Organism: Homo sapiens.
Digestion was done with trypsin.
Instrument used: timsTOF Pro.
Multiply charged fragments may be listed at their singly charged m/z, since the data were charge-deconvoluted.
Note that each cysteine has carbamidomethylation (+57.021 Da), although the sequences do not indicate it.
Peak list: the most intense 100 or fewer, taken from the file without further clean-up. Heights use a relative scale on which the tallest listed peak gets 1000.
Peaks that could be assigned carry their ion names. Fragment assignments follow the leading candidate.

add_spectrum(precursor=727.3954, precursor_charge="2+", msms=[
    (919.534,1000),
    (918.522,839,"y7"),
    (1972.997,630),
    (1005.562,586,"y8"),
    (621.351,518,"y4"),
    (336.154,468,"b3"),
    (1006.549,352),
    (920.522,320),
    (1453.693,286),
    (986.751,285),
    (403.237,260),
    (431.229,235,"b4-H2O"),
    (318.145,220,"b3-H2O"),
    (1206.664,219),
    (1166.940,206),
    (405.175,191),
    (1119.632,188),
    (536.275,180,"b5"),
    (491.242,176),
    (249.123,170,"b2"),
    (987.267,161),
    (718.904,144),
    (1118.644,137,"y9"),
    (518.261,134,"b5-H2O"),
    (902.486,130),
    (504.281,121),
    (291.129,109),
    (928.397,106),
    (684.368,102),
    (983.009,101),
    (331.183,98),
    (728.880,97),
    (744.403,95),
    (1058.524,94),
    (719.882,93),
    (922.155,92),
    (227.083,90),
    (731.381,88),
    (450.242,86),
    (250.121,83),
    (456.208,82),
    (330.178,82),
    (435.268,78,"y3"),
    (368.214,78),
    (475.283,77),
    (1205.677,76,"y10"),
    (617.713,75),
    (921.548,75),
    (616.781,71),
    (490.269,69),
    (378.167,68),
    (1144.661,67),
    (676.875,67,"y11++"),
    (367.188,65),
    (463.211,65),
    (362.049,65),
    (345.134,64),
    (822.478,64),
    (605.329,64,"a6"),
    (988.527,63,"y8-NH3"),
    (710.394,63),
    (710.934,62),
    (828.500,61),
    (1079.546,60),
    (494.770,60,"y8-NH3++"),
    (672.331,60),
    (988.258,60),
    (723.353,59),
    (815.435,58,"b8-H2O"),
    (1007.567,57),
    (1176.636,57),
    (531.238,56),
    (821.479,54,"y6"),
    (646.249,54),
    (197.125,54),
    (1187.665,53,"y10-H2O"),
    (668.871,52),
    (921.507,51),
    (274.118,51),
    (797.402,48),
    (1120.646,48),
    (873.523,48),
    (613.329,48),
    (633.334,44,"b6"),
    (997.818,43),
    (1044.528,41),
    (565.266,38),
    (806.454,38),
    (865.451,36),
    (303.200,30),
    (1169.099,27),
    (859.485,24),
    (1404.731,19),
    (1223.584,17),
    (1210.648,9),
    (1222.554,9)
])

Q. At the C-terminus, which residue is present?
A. Arginine (R).

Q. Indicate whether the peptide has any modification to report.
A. None to report.

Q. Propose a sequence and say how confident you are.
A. TFSLSPTVWFLR - 99%

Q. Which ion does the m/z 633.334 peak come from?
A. The annotation at m/z 633.334 is b6, which stands for the first 6 residues (TFSLSP), charge 1+.